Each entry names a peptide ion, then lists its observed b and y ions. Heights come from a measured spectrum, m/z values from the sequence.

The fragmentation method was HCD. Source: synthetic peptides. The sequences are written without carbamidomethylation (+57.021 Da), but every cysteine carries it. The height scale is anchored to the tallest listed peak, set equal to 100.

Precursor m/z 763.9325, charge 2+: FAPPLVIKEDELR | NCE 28
175.119 1 y1
219.113 2 b2
288.203 3 y2
316.166 1 b3
413.218 1 b4
417.246 2 y3
501.285 1 y8++
526.302 1 b5
532.273 1 y4
557.827 1 y9++
606.353 6 y10++
625.371 1 b6
654.880 100 y11++
661.315 1 y5
690.398 3 y12++
738.455 1 b7
789.410 2 y6
902.494 4 y7
1001.563 2 y8
1110.619 1 b10
1114.647 1 y9
1211.699 7 y10
1239.662 1 b11
1308.752 3 y11

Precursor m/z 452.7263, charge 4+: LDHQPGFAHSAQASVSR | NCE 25
175.119 13 y1
224.629 12 y4++
229.118 6 b2
262.151 70 y2
324.659 11 b6++
361.219 69 y3
366.177 12 b3
387.853 4 b11+++
430.539 20 b12+++
438.890 13 y13+++
448.251 100 y4
471.741 7 y9++
494.236 26 b4
502.241 12 b9++
507.260 11 y10++
519.289 49 y5
545.757 11 b10++
565.605 19 y16+++
580.794 14 y11++
581.275 48 b11++
609.305 11 y12++
645.305 88 b12++
647.347 8 y6
657.831 15 y13++
680.823 50 b13++

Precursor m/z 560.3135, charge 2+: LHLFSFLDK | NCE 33
147.113 45 y1
251.150 100 b2
262.140 26 y2
364.234 25 b3
375.224 18 y3
503.771 57 y8++
511.303 5 b4
522.292 7 y4
609.324 14 y5
745.403 8 b6
756.393 29 y6
869.477 51 y7

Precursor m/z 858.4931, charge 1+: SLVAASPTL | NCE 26
201.123 6 b2
233.150 6 y2
300.192 19 b3
330.202 100 y3
371.229 20 b4
417.234 60 y4
442.266 29 b5
488.271 8 y5
529.298 53 b6
559.309 11 y6
626.351 3 b7
658.377 7 y7
727.398 4 b8

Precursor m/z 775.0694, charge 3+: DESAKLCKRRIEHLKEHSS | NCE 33
106.050 5 y1
193.082 27 y2
245.077 26 b2
330.141 59 y3
332.109 9 b3
459.183 15 y4
587.278 13 y5
622.830 12 b10++
696.379 22 y11++
743.893 50 b12++
812.423 20 b13++
868.965 23 b14++
896.984 12 y14++
933.012 61 b15++
961.031 12 y15++
997.534 100 b16++
1040.066 25 y17++
1066.063 21 b17++

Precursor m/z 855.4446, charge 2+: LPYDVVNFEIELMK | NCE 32
147.113 26 y1
211.144 48 b2
278.153 37 y2
374.207 9 b3
391.237 31 y3
489.234 54 b4
520.280 39 y4
588.303 22 b5
687.371 13 b6
750.376 1 y12++
762.407 26 y6
798.903 55 y13++
801.414 9 b7
909.475 34 y7
948.483 6 b8
1023.518 88 y8
1077.525 24 b9
1122.586 100 y9
1190.609 6 b10
1221.655 31 y10
1319.652 16 b11
1336.682 59 y11
1499.745 48 y12
1596.798 7 y13

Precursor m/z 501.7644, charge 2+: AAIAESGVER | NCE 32
143.081 9 b2
175.119 9 y1
256.166 20 b3
304.162 4 y2
327.203 4 b4
338.667 1 y6++
374.185 1 y7++
403.230 2 y3
430.727 1 y8++
456.245 1 b5
460.251 14 y4
547.283 41 y5
676.326 50 y6
747.363 100 y7
860.447 16 y8
931.484 1 y9

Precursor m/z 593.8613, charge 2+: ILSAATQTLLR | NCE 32
175.119 6 y1
227.175 25 b2
288.203 3 y2
314.207 5 b3
315.700 1 y5++
366.224 1 y6++
385.245 1 b4
401.287 2 y3
456.282 1 b5
502.335 7 y4
537.319 1 y10++
630.393 9 y5
731.441 24 y6
786.436 1 b8
802.478 31 y7
873.515 17 y8
960.547 100 y9
1073.631 9 y10

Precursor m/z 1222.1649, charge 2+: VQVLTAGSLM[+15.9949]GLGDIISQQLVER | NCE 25
175.119 26 y1
228.134 35 b2
304.162 56 y2
327.203 51 b3
403.230 36 y3
440.287 22 b4
516.314 29 y4
541.334 17 b5
612.372 27 b6
644.373 31 y5
669.393 15 b7
756.425 14 b8
772.431 20 y6
844.456 2 y15++
859.463 100 y7
869.509 12 b9
916.483 5 y17++
952.001 6 y18++
972.547 42 y8
1002.525 17 y19++
1016.544 23 b10
1059.067 16 y20++
1073.566 8 b11
1085.631 18 y9
1108.601 8 y21++
1172.631 2 y22++
1186.650 25 b12
1200.658 15 y10
1243.672 5 b13
1257.680 75 y11
1358.698 9 b14
1370.764 10 y12
1427.785 46 y13
1471.782 11 b15
1574.821 31 y14
1584.867 15 b16
1671.899 3 b17
1687.905 11 y15
1774.937 9 y16
1831.958 26 y17
1902.995 10 y18
1928.016 2 b19

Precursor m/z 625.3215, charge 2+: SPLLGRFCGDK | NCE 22
147.113 71 y1
185.092 29 b2
298.176 66 b3
476.737 20 y8++
533.279 75 y9++
552.269 67 b10++
581.805 46 y10++
839.383 100 y7
952.467 41 y8
1065.551 26 y9
1103.530 84 b10